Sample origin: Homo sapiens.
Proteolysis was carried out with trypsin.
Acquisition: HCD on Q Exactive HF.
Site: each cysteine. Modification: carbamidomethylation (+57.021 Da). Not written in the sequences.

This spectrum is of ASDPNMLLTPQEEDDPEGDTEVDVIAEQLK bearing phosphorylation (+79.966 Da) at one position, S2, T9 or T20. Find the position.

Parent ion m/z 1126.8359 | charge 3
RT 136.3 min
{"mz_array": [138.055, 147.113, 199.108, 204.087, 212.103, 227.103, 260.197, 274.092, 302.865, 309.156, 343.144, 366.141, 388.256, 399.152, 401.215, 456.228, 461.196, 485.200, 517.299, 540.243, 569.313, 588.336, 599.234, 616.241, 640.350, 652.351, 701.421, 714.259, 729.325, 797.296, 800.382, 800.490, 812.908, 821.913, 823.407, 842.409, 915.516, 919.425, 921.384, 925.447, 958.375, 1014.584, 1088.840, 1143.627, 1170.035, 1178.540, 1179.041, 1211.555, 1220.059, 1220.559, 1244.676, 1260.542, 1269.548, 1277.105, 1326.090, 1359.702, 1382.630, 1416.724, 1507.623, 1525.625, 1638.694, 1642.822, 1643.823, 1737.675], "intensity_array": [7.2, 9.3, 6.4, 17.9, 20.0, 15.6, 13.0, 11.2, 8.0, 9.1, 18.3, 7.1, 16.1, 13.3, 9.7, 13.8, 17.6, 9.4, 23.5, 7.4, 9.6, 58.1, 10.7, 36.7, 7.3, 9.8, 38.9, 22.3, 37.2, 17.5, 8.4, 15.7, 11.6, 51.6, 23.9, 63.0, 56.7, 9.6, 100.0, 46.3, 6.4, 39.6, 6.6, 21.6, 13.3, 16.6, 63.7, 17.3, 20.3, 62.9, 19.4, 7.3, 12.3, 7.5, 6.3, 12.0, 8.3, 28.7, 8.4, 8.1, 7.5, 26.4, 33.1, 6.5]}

The assignment to T9 agrees with b6 at 616.241, b7 at 729.325 and b8 at 842.409, while the assignment to S2 does not. What is seen for y15 2+ at 821.913, y13 at 1416.724 and y15 at 1642.822 fits T9 and does not fit T20. Result: site T9, ASDPNMLLT(+79.97)PQEEDDPEGDTEVDVIAEQLK.

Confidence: 99%
What each peak is:
147.11: y1 +K
260.20: y2 +L
388.26: y3 +Q
517.30: y4 +E
588.34: y5 +A
701.42: y6 +I
800.49: y7 +V
915.52: y8 +D
1014.58: y9 +V
1143.63: y10 +E
1244.68: y11 +T
1359.70: y12 +D
1416.72: y13 +G
1642.82: y15 +PE
821.91: y15 2+
1178.54: y21 2+
485.20: b5
616.24: b6 +M
729.33: b7 +L
842.41: b8 +L
812.91: y15-H2O 2+
1170.04: y21-NH3 2+
1220.06: y22-H3PO4 2+
1260.54: y22-NH3 2+
925.45: b9-H3PO4
1638.69: b15-H3PO4
199.11: int PE-CO
212.10: int PN
227.10: int PE
343.14: int PNM
399.15: int DPEG
456.23: int PNML
569.31: int PNMLL
599.23: int PQEED
714.26: int PQEEDD
1643.82: y15 isotope